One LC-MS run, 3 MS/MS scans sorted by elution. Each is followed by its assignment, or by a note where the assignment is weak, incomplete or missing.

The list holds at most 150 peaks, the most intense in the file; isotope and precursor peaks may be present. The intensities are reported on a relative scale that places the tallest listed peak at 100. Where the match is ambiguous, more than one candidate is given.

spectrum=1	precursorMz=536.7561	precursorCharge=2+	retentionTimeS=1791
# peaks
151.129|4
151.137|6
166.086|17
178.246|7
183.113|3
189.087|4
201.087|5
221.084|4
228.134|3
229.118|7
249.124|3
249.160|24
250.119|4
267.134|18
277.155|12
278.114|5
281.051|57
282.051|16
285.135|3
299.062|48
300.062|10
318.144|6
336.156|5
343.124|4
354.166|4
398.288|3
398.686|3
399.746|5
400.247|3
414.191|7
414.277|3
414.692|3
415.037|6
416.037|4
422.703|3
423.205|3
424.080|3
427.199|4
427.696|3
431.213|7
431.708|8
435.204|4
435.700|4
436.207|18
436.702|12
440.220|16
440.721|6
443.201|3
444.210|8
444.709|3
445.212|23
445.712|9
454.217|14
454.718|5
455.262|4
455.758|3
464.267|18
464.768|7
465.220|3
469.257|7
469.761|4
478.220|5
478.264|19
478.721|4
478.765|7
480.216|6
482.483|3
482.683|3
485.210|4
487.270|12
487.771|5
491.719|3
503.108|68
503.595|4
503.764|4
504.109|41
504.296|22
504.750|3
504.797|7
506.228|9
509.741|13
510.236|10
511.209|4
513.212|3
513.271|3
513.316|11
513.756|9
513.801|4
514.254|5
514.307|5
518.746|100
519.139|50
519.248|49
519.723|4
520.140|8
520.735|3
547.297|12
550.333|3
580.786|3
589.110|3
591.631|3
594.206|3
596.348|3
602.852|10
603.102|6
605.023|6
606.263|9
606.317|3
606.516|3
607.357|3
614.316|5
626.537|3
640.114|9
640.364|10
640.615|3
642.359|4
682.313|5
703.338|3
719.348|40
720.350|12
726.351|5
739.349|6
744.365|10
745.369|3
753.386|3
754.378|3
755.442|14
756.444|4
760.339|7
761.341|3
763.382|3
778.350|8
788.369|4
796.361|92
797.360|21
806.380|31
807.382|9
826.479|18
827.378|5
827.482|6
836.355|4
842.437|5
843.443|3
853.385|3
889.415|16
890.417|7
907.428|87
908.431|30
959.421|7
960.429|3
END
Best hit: no peptide assigned
Some peaks fit a peptide that may have been co-isolated: RLKDEIAEV/2 at m/z 536.80, with b3+ 398.288, b4+ 513.316, b5+ 642.359, b6+ 755.442, b7+ 826.479

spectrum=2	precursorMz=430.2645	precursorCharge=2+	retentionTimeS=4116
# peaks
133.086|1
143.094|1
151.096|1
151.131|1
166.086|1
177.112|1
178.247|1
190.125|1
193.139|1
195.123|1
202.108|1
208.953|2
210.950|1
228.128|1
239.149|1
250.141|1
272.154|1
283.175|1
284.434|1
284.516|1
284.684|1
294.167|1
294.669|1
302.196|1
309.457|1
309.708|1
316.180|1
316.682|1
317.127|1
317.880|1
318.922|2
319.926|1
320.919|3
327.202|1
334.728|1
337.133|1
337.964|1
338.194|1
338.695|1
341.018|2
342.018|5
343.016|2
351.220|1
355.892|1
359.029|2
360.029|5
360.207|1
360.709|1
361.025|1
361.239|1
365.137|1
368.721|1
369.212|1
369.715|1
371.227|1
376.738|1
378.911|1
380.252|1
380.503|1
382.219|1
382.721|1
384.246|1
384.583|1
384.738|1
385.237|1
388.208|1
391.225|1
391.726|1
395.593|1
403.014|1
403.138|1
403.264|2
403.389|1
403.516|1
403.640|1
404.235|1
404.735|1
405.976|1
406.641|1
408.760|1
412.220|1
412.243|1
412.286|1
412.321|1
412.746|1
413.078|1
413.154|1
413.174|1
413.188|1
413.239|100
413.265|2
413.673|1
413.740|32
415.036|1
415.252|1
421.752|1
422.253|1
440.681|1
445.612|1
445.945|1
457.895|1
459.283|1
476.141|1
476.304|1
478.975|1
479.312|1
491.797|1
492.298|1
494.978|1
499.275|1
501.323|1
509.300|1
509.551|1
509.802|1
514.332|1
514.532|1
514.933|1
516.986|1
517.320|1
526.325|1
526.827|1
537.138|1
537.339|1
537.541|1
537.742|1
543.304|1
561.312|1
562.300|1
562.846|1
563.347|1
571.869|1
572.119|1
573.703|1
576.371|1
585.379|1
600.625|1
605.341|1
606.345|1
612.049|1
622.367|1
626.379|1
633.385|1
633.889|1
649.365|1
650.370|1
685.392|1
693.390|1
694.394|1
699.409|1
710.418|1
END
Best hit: no confident match

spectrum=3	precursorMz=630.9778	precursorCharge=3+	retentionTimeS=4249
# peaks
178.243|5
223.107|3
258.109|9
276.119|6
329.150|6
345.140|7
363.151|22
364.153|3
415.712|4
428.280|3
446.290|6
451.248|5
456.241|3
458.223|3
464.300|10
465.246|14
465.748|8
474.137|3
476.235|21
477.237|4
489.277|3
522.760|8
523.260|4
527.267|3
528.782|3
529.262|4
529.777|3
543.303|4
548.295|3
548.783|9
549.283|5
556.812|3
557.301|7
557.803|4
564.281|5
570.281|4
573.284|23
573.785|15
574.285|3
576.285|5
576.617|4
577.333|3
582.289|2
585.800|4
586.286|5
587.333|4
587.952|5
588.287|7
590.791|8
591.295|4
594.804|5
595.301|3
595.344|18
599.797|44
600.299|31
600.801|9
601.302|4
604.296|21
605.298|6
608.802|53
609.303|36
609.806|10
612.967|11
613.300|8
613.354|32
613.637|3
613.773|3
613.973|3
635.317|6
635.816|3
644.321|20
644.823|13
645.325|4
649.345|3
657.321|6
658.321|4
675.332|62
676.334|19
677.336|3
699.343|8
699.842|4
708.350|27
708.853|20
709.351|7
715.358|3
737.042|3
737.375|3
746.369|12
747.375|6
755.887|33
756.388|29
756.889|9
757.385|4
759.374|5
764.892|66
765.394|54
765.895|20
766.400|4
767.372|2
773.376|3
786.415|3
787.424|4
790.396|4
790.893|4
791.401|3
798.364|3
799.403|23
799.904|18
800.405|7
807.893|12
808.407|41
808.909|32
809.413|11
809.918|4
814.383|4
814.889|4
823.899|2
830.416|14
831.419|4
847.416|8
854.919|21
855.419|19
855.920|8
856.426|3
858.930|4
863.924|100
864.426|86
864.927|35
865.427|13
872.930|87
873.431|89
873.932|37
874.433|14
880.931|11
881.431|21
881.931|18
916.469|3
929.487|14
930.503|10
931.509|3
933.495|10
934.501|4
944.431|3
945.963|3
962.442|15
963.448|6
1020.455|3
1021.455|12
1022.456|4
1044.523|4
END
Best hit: DLRSWTAVDTAAQISEQ
Confidence: 99%
Mods: none
Molecular formula: C80H127N23O30
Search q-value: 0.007
Protein match: HLA class I histocompatibility antigen, alpha chain E (HLA-E, P13747)
Position in protein: 150-166
Peak labels:
ion	m/z
y2-H2O+	258.109
y2+	276.119
y3-H2O+	345.140
y3+	363.151
y3+ isotope	364.153
b7++	415.712
b8-H2O++	456.241
y4-H2O+	458.223
b8++	465.246
b8++ isotope	465.748
y4+	476.235
y4+ isotope	477.237
b9++	522.760
b9++ isotope	523.260
int. LRSW	543.303
b10-H2O++	564.281
b10++	573.284
b10++ isotope	573.785
b10++ 2nd isotope	574.285
y5-H2O+	586.286
b11-H2O++	599.797
b11-H2O++ isotope	600.299
b11-H2O++ 2nd isotope	600.801
b11-H2O++ 3rd isotope	601.302
y5+	604.296
y5+ isotope	605.298
b11++	608.802
b11++ isotope	609.303
b11++ 2nd isotope	609.806
b12-H2O++	635.317
b12-H2O++ isotope	635.816
b12++	644.321
b12++ isotope	644.823
b12++ 2nd isotope	645.325
y6-H2O+	657.321
y6-H2O+ isotope	658.321
y6+	675.332
y6+ isotope	676.334
y6+ 2nd isotope	677.336
b13-H2O++	699.343
b13-H2O++ isotope	699.842
b13++	708.350
b13++ isotope	708.853
b13++ 2nd isotope	709.351
y7+	746.369
y7+ isotope	747.375
b14-H2O++	755.887
b14-H2O++ isotope	756.388
b14-H2O++ 2nd isotope	756.889
b14-H2O++ 3rd isotope	757.385
b6+	759.374
b14++	764.892
b14++ isotope	765.394
b14++ 2nd isotope	765.895
b14++ 3rd isotope	766.400
b15-H2O++	799.403
b15-H2O++ isotope	799.904
b15-H2O++ 2nd isotope	800.405
b15++	808.407
b15++ isotope	808.909
b15++ 2nd isotope	809.413
b15++ 3rd isotope	809.918
b7+	830.416
b7+ isotope	831.419
y8+	847.416
b16-H2O++	863.924
b16-H2O++ isotope	864.426
b16-H2O++ 2nd isotope	864.927
b16-H2O++ 3rd isotope	865.427
b16++	872.930
b16++ isotope	873.431
b16++ 2nd isotope	873.932
b16++ 3rd isotope	874.433
b8+	929.487
y9-H2O+	944.431
parent++	945.963
y9+	962.442
y9+ isotope	963.448

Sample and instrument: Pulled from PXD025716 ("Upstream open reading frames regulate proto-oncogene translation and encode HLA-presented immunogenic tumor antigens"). Biological source: Homo sapiens. Experimental condition: material: CD34-enriched hematopoietic progenitor cells from mobilized blood; clinical group: benign (no hematological malignancy); extract: HLA class I peptides (W6/32 immunoaffinity); method: nano-LC-MS/MS, Orbitrap Fusion Lumos, CID, positive. Undigested sample; no protease applied. Fragmentation type: CID.